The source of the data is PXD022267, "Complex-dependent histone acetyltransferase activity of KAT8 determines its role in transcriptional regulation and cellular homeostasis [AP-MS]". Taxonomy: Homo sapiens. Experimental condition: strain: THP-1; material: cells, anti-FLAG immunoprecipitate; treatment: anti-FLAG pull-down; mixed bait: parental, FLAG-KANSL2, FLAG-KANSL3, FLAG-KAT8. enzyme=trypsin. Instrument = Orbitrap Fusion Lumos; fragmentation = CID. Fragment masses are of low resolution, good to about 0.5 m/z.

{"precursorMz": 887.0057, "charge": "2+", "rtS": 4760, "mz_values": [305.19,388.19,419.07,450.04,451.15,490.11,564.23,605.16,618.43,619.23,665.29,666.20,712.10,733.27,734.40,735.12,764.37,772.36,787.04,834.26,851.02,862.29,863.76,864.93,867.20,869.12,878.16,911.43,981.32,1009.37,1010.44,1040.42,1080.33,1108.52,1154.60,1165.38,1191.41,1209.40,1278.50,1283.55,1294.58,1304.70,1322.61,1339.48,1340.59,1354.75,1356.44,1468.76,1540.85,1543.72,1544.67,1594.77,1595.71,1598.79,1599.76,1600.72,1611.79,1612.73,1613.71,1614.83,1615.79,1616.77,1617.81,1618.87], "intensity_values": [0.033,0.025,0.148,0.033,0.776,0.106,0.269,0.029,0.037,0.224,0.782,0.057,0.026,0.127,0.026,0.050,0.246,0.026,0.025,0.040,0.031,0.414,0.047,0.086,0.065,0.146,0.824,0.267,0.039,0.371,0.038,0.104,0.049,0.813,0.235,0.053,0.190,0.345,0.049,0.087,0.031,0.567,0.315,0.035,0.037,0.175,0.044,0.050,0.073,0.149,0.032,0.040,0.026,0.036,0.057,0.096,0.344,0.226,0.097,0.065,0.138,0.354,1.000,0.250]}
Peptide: [+304.2071]-NAENEFVTIK[+304.2071], 99%
Chemical formula: C67[13C]14H131N15[15N]4O24
Share of listed intensity explained: 61%
Bond coverage: 9 of 9
Protein: Keratin, type II cytoskeletal 1 (KRT1, P04264)
Protein positions: 279-288
Neutral mass: 1771.997 Da
Specificity: one end was not made by the enzyme
Stretches of unproven order: none
Ions assigned: 419.07 = b1, 451.15 = y1, 490.11 = b2, 564.23 = y2, 619.23 = b3, 665.29 = y3, 666.20 = y3 13C, 733.27 = b4, 734.40 = b4 13C, 764.37 = y4, 834.26 = a5, 862.29 = b5, 878.16 = precursor-H2O²⁺, 911.43 = y5, 981.32 = a6, 1009.37 = b6, 1010.44 = b6 13C, 1040.42 = y6, 1108.52 = b7, 1154.60 = y7, 1191.41 = b8-H2O, 1209.40 = b8, 1283.55 = y8, 1294.58 = a9, 1322.61 = b9, 1354.75 = y9